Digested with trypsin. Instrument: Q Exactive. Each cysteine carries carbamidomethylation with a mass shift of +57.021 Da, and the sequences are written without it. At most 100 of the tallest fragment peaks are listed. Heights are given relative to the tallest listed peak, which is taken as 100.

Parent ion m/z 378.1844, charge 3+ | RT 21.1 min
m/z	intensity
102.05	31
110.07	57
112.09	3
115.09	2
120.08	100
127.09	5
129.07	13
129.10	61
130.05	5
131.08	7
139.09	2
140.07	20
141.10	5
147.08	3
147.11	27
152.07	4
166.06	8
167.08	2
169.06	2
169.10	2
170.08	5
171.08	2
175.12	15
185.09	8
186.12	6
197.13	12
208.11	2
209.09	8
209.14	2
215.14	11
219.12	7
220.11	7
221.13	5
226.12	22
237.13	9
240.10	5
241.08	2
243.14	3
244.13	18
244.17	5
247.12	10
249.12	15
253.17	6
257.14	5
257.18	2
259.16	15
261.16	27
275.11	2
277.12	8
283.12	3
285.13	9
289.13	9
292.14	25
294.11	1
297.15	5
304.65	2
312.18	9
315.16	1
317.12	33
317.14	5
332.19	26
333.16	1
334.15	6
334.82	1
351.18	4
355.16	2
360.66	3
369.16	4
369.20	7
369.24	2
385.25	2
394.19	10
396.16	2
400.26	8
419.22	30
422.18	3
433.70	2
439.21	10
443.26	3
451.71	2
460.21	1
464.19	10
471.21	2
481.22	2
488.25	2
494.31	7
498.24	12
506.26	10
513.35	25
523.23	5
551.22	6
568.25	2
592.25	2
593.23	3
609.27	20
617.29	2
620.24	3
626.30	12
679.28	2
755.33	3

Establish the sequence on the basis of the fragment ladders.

The precursor, m/z 378.1844 with charge state 3+, has neutral mass 1131.531 Da.

The y series is read from the C-terminus and starts from water plus a proton (19.018):
y1 147.11: +128.09 = K
y2 261.16: +114.05 = N
y3 332.19: +71.03 = A
y4 419.22: +87.03 = S
y5 506.26: +87.04 = S
From the last y ion to the intact peptide (MH+): 626.28 = residues not identified by this step

The b series is read from the N-terminus and starts from a proton (1.007):
b? 351.18: +350.17 = residues not identified by this step
b? 498.24: +147.06 = F

Given the precursor mass, the b ion at 498.24 and the y ion at 506.26 break bonds that are 129.05 apart: E

Putting the steps together: (350.17 Da)FESSANK. This is not a full sequence.

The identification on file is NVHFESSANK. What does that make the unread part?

NVH accounts for the 350.17 gap (calc. 350.170).
Peptide mass: 1131.531 Da (calculated).

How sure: 99%
Assigned peaks:
147.11  y1 +K
261.16  y2 +N
131.08  y2++
332.19  y3 +A
419.22  y4 +S
506.26  y5 +S
460.21  y8++ +HFE
351.18  b3 +NVH
498.24  b4 +F
129.10  y1-H2O
243.14  y2-H2O
244.13  y2-NH3
315.16  y3-NH3
488.25  y5-H2O
334.15  b3-NH3
481.22  b4-NH3
609.27  b5-H2O
186.12  a2
102.05  imm(E)
110.07  imm(H)
120.08  imm(F)